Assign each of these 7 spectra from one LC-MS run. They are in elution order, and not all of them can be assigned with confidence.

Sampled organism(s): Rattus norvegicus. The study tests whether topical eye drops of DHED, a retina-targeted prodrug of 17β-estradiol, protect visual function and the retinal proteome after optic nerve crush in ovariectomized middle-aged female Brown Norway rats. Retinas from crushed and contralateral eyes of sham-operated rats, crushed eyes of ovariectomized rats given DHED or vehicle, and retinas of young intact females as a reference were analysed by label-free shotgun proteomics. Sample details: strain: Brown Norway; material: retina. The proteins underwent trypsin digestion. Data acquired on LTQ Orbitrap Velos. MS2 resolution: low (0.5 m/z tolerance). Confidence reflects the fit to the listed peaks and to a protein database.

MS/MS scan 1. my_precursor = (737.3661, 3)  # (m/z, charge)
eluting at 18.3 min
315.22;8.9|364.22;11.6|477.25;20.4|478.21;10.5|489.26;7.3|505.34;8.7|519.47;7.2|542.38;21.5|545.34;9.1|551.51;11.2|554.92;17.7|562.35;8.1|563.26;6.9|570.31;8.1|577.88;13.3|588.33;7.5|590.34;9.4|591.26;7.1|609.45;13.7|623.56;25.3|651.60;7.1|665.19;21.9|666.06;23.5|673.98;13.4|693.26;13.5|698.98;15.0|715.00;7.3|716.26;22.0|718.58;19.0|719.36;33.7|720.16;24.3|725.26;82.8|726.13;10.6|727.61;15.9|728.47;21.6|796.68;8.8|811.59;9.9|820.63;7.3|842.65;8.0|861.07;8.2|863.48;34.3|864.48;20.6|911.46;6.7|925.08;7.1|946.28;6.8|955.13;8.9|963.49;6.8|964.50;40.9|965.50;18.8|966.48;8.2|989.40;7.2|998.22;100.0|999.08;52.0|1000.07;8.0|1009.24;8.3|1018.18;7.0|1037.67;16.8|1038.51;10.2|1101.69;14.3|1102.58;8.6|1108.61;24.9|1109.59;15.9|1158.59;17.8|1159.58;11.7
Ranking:
  HFREWGSHAHTFQVQSVR via the M+1 peak, confident, 99%
Precursor neutral mass: 2209.076 Da (M+1 peak) | Order not shown by the fragments: H1-E4, S7-H8, S16-V17
Labelled peaks:
m/z 964.50: y8
m/z 863.48: y7
m/z 623.56: b10^2
m/z 1108.61: b9
m/z 716.26: y6
m/z 542.38: a4 or y9-H2O^2
m/z 864.48: y7 isotope
m/z 965.50: y8 isotope
m/z 554.92: b9^2
m/z 1037.67: b8
m/z 727.61: y13^2
m/z 1109.59: b9 isotope
m/z 698.98: y12^2
m/z 1101.69: y9
m/z 673.98: b11^2
m/z 551.51: y9^2
m/z 1038.51: b8 isotope
m/z 811.59: b13^2 or y14-H2O^2
m/z 1102.58: y9 isotope
m/z 861.07: b14^2
m/z 570.31: b4
m/z 588.33: y5
m/z 820.63: y14^2
m/z 489.26: y4
m/z 519.47: b8^2
m/z 925.08: b15^2
m/z 1018.18: b17^2

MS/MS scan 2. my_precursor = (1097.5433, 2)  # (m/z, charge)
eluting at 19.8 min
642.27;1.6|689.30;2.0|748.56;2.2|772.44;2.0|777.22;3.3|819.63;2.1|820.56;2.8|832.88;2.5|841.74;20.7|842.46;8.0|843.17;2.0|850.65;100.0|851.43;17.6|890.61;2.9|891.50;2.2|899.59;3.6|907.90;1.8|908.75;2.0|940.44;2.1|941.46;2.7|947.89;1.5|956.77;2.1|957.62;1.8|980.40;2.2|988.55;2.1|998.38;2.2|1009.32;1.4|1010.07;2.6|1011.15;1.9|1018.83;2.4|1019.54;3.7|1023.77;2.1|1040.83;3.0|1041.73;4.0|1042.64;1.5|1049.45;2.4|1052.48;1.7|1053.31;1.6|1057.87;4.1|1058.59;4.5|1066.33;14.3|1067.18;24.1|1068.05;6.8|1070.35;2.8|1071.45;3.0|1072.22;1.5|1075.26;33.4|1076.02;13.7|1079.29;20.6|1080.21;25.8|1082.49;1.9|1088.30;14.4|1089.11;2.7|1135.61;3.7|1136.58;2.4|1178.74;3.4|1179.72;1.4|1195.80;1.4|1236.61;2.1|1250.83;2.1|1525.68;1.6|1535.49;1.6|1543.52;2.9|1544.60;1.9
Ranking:
  TYNDFGTQAHTGQLQSIRR via the M+1 peak, confident, 99%
Precursor neutral mass: 2193.072 Da (M+1 peak) | Order not shown by the fragments: T1-D4, F5-G6, T7-A9, G12-Q13, L14-R19
Labelled peaks:
m/z 850.65: y15^2
m/z 841.74: y15-H2O^2
m/z 1088.30: precursor-H2O^2
m/z 1058.59: y9
m/z 1135.61: b10
m/z 1178.74: y10-NH3
m/z 1136.58: b10 isotope
m/z 998.38: b9
m/z 748.56: y13^2
m/z 980.40: b9-H2O
m/z 1236.61: b11
m/z 940.44: y8-NH3
m/z 772.44: y6
m/z 1179.72: y10-NH3 isotope

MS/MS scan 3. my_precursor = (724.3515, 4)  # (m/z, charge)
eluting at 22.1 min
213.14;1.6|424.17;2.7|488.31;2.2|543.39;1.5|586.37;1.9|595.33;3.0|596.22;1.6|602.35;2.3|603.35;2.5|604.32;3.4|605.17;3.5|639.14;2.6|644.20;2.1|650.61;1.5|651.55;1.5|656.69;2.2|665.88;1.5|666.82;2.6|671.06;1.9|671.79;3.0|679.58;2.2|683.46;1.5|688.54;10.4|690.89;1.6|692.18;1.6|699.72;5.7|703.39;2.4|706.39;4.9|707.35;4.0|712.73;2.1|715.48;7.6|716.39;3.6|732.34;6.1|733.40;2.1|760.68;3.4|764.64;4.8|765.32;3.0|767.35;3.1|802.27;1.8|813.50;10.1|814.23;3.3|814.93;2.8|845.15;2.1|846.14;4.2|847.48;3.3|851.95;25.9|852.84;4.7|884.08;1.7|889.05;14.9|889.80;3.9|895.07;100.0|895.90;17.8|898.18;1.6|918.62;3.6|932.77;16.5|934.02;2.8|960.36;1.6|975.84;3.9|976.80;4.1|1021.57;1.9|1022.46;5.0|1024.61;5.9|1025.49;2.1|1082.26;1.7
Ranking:
  VLEDFVEIHGKHN[Deamidated]ERQDDHGYISR, likely, 65%
  VLEDFVEIHGKHNERQ[Deamidated]DDHGYISR, unlikely, 15%
  VLEDFVEIHGKHNER[Deamidated]QDDHGYISR, unlikely, 10%
The site of the modification is ambiguous.
Precursor neutral mass: 2893.377 Da
Labelled peaks (top candidate):
m/z 895.07: y22^3
m/z 851.95: y21^3
m/z 932.77: y23^3
m/z 688.54: y11^2 or y17^3
m/z 813.50: y20^3
m/z 732.34: y6
m/z 1024.61: b17^2
m/z 604.32: b5
m/z 847.48: y7
m/z 595.33: y5
m/z 703.39: b6
m/z 733.40: y6 isotope

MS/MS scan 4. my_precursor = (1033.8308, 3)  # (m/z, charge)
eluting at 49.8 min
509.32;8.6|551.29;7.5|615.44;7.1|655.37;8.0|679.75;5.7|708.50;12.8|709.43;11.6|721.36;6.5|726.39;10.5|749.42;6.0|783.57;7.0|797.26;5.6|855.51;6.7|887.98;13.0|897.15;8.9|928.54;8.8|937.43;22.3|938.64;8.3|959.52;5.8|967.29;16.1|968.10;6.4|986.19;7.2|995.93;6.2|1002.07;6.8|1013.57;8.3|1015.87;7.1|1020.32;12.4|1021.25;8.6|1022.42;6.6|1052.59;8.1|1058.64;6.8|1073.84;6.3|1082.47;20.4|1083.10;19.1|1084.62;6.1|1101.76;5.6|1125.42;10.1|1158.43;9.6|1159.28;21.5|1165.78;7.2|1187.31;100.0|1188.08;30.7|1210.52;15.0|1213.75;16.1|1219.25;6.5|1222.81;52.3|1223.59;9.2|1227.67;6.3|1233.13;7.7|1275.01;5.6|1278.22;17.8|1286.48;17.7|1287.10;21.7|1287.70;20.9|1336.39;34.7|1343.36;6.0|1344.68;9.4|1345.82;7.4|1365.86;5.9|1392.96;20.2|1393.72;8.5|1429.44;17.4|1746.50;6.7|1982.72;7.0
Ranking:
  AGSVLVQAGPWVGYEQAN[Deamidated]C[Carbamidomethyl]KGEQFVFEK, unlikely, 20%
  AGSVLVQAGPWVGYEQ[Deamidated]ANC[Carbamidomethyl]KGEQFVFEK, unlikely, 15%
  AGSVLVQAGPWVGYEQANC[Carbamidomethyl]KGEQFVFEK via the M+1 peak, unlikely, 10%
  AGSVLVQAGPWVGYEQANC[Carbamidomethyl]KGEQ[Deamidated]FVFEK, unlikely, 5%
  something unlisted, possible, 50%
Precursor neutral mass: 3098.471 Da
Labelled peaks (top candidate):
m/z 1187.31: y20^2
m/z 1222.81: b13
m/z 1336.39: y23^2
m/z 1287.10: y22^2
m/z 1159.28: y19^2
m/z 1392.96: y24^2
m/z 1278.22: y22-H2O^2
m/z 708.50: b8-H2O
m/z 726.39: b8
m/z 509.32: b6-H2O
m/z 655.37: b7
m/z 986.19: b19-H2O^2
m/z 1165.78: b12
m/z 783.57: b9
m/z 797.26: y6

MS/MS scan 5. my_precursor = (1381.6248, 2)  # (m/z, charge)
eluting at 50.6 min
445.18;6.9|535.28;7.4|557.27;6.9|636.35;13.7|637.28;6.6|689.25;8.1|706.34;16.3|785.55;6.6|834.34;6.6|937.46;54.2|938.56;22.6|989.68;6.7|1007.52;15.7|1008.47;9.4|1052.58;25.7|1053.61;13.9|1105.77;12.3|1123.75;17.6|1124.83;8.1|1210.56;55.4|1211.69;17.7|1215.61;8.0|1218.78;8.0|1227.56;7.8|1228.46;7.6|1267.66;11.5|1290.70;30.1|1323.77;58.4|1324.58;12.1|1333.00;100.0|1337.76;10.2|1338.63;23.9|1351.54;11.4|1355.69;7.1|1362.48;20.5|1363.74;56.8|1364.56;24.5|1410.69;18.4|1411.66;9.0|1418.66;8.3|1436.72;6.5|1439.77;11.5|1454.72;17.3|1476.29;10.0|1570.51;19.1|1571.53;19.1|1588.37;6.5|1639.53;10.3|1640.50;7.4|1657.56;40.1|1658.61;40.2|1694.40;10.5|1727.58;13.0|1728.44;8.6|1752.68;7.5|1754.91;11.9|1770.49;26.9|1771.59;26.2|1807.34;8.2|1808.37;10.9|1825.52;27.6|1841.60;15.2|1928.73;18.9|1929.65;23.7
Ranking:
  LPS[Phospho]NVDQSALSC[Carbamidomethyl]SLSADGMLTFSGPK, probable, 90%
Precursor neutral mass: 2761.235 Da | Order not shown by the fragments: L1-D6, S8-L10, G18-L20, F22-K26
Labelled peaks:
m/z 1333.00: precursor-H3PO4^2
m/z 1323.77: y13
m/z 1210.56: y12
m/z 937.46: y9
m/z 1658.61: y16 isotope
m/z 1657.56: y16
m/z 1825.52: b17
m/z 1052.58: y10
m/z 1929.65: y19 isotope
m/z 938.56: y9 isotope
m/z 1571.53: y15 isotope
m/z 1570.51: y15
m/z 1928.73: y19
m/z 1410.69: y14
m/z 1211.69: y12 isotope
m/z 1123.75: y11
m/z 1454.72: b14-H3PO4
m/z 706.34: b6
m/z 1007.52: b10-H3PO4
m/z 1053.61: y10 isotope
m/z 636.35: y6
m/z 1727.58: b17-H3PO4
m/z 1267.66: y24-H2O^2
m/z 1439.77: b13
m/z 1639.53: b15
m/z 1008.47: b10-H3PO4 isotope
m/z 1411.66: y14 isotope
m/z 1728.44: b17-H3PO4 isotope
m/z 1124.83: y11 isotope
m/z 689.25: b6-NH3
m/z 1227.56: y24-H3PO4^2
m/z 1752.68: y17-H2O
m/z 535.28: y5
m/z 1640.50: b15 isotope
m/z 637.28: y6 isotope
m/z 834.34: b7

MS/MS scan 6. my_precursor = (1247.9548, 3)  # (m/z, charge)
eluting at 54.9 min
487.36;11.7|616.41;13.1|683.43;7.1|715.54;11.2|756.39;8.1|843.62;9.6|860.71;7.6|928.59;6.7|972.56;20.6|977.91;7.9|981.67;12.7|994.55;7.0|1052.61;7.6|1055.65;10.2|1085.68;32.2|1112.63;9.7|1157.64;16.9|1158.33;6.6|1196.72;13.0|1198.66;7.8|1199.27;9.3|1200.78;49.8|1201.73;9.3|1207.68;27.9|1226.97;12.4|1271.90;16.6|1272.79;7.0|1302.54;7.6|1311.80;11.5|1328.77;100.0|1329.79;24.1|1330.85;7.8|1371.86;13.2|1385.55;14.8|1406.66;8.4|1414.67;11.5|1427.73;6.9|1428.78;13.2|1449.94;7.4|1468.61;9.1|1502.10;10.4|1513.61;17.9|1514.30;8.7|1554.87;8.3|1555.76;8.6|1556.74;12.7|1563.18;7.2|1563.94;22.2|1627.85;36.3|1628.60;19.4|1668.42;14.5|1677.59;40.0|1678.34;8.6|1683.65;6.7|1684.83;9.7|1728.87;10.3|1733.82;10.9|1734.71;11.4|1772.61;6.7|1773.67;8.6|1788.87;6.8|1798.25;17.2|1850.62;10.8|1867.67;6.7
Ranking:
  EANELQQWINEKEAALTSEEVGADLEQVEVLQK via the M+1 peak, probable, 85%
  something unlisted, unlikely, 15%
Precursor neutral mass: 3740.843 Da (M+1 peak) | Order not shown by the fragments: E1-W8, N10-E19, G22-A23, Q32-K33
Labelled peaks:
m/z 1328.77: y12
m/z 1200.78: y10
m/z 1677.59: b30^2
m/z 1627.85: b29^2
m/z 1085.68: y9
m/z 1329.79: y12 isotope
m/z 972.56: y8
m/z 1513.61: b27^2
m/z 1157.64: b20^2
m/z 1385.55: b25^2
m/z 1668.42: b30-H2O^2
m/z 1371.86: y25^2
m/z 616.41: y5
m/z 1556.74: y14
m/z 487.36: y4
m/z 1311.80: y12-NH3
m/z 715.54: y6
m/z 1733.82: b31^2
m/z 1112.63: b9
m/z 843.62: y7 or y15^2
m/z 1201.73: y10 isotope
m/z 1449.94: b26^2
m/z 1563.18: b28^2
m/z 1427.73: y13
m/z 1788.87: b32-H2O^2
m/z 928.59: y17-H2O^2

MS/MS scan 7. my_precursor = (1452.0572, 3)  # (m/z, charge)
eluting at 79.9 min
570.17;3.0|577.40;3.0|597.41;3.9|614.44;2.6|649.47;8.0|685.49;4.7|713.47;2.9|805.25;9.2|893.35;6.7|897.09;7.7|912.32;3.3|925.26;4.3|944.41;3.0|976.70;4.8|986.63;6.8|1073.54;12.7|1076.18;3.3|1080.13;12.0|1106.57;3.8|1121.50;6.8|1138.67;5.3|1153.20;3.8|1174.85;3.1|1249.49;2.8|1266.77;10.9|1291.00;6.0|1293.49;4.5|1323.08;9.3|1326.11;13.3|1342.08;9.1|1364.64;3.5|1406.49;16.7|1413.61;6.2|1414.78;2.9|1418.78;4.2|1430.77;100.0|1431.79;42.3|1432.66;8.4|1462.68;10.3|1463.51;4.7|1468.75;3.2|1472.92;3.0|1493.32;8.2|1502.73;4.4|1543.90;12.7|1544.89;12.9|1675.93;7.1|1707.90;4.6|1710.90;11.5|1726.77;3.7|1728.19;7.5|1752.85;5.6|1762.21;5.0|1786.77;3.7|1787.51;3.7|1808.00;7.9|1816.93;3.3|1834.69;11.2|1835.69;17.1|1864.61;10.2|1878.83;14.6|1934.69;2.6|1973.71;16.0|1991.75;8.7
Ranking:
  ALGPFYPSRLFDQFFGEGLFEYDLLPFLSSTISPYYR via the M+1 peak, likely, 65%
  ALGPFYPSRLFDQ[Deamidated]FFGEGLFEYDLLPFLSSTISPYYR, unlikely, 25%
The 1 Da shift has two readings: isotope or deamidation.
Precursor neutral mass: 4353.150 Da (M+1 peak)
Labelled peaks (top candidate):
m/z 1430.77: y12
m/z 1431.79: y12 isotope
m/z 1878.83: b33^2
m/z 1544.89: y13 isotope
m/z 1543.90: y13
m/z 1073.54: y9
m/z 1834.69: b32^2
m/z 1462.68: b25^2
m/z 649.47: b6
m/z 1728.19: b30^2
m/z 986.63: y8
m/z 685.49: y5
m/z 1786.77: b15
m/z 1364.64: b12
m/z 1934.69: y32^2